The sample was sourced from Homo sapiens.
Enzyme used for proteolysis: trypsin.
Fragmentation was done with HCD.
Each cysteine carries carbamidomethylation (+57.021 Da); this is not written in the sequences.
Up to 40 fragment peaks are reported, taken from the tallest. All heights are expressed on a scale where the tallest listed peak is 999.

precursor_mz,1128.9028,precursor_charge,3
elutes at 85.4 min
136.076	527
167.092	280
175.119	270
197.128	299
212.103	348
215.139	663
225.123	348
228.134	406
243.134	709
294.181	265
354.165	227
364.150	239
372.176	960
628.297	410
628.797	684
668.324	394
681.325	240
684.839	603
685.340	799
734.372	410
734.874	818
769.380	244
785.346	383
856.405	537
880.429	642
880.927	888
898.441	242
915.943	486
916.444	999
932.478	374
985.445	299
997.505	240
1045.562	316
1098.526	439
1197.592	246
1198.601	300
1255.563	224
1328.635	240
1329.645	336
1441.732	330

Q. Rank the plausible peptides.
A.
  ELEVPHFHHELVYEAIIMVLESTGESTFK	confident

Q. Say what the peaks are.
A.
- imm Y, 136.076
- int VP, 197.128
- a2+, 215.139
- b2-H2O+, 225.123
- b2+, 243.134
- y2+, 294.181
- b3-H2O+, 354.165
- int YEA, 364.150
- b3+, 372.176
- b10++, 628.297
- y6+, 668.324
- b11++, 684.839
- b11++ 13C, 685.340
- b12++, 734.372
- y7+, 769.380
- int PHFHHE, 785.346
- y8+, 856.405
- b14++, 880.429
- b14++ 13C, 880.927
- b15++, 915.943
- b15++ 13C, 916.444
- y9+, 985.445
- y10+, 1098.526
- y11+, 1197.592
- y21++, 1198.601
- y12+, 1328.635
- y12+ 13C, 1329.645
- y13+, 1441.732

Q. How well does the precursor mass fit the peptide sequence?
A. The error is +3.5 ppm relative to the theoretical m/z of 1128.8989.

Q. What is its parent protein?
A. Programmed cell death protein 4 (PDCD4, Q53EL6), residues 353 to 381.

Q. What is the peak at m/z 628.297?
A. Assignment for m/z 628.297: b10++, i.e. the first 10 residues (ELEVPHFHHE), charge 2+.

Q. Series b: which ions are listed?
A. b2, b3, b10, b11, b12, b14 and b15.